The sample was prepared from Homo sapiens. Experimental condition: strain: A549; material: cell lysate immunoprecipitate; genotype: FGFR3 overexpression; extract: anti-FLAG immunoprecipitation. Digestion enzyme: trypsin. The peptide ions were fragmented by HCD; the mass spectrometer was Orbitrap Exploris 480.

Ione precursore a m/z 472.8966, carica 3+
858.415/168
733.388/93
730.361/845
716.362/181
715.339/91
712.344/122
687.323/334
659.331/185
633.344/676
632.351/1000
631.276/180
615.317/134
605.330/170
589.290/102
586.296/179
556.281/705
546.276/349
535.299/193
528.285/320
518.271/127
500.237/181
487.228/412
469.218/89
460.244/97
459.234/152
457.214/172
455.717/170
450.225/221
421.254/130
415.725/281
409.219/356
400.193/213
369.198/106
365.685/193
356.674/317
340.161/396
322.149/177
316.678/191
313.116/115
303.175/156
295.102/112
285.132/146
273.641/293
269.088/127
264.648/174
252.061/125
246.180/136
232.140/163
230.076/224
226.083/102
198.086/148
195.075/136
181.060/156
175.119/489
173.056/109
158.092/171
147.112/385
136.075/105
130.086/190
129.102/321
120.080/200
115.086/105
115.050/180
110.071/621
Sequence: QRN[Deamidated]GVMPSHFSR
Confidence: fairly confident, 95%
Close rivals: n/a
Formula: C59H93N21O18S; Precursor mass error: -3.4 ppm; Explained intensity: 38%; Species: Homo sapiens; Precursor neutral mass: 1415.668 Da; Residues whose order the peaks leave open: Q1-N3, P7-S8, F10-S11
Annotation: 110.07 [imm(H)]; 120.08 [imm(F)]; 158.09 [y1-NH3]; 175.12 [y1]; 273.64 [y4++]; 322.15 [int(PSH)]; 365.69 [y6++]; 400.19 [b3]; 409.22 [y3]; 457.21 [b4]; 469.22 [int(PSHF)]; 528.29 [a5]; 546.28 [y4]; 556.28 [b5]; 659.33 [a6]; 687.32 [b6]; 712.34 [y6-H2O]; 730.36 [y6]